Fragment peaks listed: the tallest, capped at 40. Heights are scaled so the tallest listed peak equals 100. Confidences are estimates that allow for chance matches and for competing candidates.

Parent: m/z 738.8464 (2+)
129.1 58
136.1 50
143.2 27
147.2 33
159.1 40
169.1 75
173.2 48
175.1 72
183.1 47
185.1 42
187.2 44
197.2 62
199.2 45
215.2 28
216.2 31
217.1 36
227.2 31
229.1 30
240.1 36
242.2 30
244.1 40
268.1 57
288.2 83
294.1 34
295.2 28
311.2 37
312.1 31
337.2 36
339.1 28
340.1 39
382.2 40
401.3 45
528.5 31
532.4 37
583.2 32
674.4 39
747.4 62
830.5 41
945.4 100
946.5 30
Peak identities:
m/z 175.1: y1
m/z 199.2: a2
m/z 227.2: b2
m/z 288.2: y2
m/z 340.1: b3
m/z 401.3: y3
m/z 532.4: y4
m/z 583.2: b5
m/z 747.4: y6
m/z 945.4: b8
m/z 946.5: b8 isotope
Candidate: (-17.03)-QDLQDM(+15.99)SQMILR [very strong, 99%]
Formula: C60H101N17O22S2; Calculated monoisotopic mass: 1475.6749 Da; Precursor error: +2.3 ppm; Matched intensity: 33%; Protein's organism: Mus musculus; Residues the ladder does not order: Q1-D2, Q4-D5, S7-Q8

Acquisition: Source species: Mus musculus. Measurements were performed with Orbitrap Fusion Lumos as the instrument. The fragment scans are low resolution (about ±0.5 m/z).